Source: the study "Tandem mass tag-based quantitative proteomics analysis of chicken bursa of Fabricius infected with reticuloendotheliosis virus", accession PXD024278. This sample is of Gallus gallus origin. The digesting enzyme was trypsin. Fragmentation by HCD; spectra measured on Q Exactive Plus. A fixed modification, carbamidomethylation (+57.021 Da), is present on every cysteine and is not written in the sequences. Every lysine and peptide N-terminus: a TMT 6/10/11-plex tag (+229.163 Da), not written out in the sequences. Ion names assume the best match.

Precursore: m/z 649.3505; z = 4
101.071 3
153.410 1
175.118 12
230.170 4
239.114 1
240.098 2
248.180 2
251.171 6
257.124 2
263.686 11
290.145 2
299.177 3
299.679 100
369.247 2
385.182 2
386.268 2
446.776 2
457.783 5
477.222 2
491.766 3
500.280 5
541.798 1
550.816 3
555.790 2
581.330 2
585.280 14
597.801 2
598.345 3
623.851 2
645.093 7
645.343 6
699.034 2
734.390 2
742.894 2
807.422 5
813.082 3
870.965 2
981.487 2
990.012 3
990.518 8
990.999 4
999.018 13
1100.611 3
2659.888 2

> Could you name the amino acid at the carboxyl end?
Arginine (R).

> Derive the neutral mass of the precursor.
2593.373 Da, obtained as 4 × (m/z − 1.00728).

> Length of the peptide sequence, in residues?
Residues: 18.

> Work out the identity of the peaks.
- y1+, 175.118
- y2+, 290.145
- y4+, 500.280
- y6++, 457.783
- y8+, 1100.611
- y8++, 550.816
- y11++, 742.894
- y13++, 870.965
- y15++, 999.018
- b1+, 386.268
- b3+, 598.345
- b3++, 299.679
- b6++, 491.766
- b7++, 555.790
- b14+++, 699.034
- b17+++, 807.422
- y11-NH3++, 734.390
- y15-H2O++, 990.012
- y15-NH3++, 990.518
- b3-NH3+, 581.330
- parent-NH3++++, 645.093
- internal QQ, 257.124
- internal QQQ, 385.182
- Imm-Q, 101.071
- intact tag, 230.170
- parent-NH3++++ isotope, 645.343

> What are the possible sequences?
RPDQQQQQQQGEGKPIDR [near certain]

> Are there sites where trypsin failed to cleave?
Missed sites: 0.

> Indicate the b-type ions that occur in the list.
b1, b3, b6, b7, b14 and b17.

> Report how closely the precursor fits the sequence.
The calculated m/z is 649.3504, so the error is +0.1 ppm.